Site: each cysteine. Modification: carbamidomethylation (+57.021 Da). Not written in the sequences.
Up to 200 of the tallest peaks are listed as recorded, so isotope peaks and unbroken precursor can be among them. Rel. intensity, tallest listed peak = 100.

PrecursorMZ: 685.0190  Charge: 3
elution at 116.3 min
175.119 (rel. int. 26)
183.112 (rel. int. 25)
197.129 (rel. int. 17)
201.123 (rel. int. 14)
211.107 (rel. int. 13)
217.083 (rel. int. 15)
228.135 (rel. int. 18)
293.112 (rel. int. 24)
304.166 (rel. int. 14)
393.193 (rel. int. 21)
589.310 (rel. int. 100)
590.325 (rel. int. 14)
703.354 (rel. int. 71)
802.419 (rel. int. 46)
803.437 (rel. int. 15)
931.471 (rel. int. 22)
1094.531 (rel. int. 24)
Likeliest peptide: LNFGVLSEVYEVNPVMSR
Certainty: probable, 90%
Mods: none | Molecular formula: C92H145N23O28S | Precursor error: +0.1 ppm | Bond coverage: 8 of 17 | Neutral mass: 2052.035 Da | Stretches of unproven order: L1-N2, F3-V9, P14-V15, M16-S17
What each peak is:
175.119  y1
183.112  internal LS-H2O
197.129  internal PV
201.123  internal LS
211.107  b2-NH3
217.083  internal SE
228.135  b2
293.112  internal YE
304.166  internal FGV
393.193  y3
589.310  y5
703.354  y6
802.419  y7
931.471  y8
1094.531  y9

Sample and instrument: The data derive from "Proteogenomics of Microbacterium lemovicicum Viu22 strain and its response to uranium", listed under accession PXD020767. Sample: Microbacterium sp. LEw-1055. Sample conditions: strain: Viu22. The proteins were cleaved with trypsin. Data acquired on Q Exactive HF.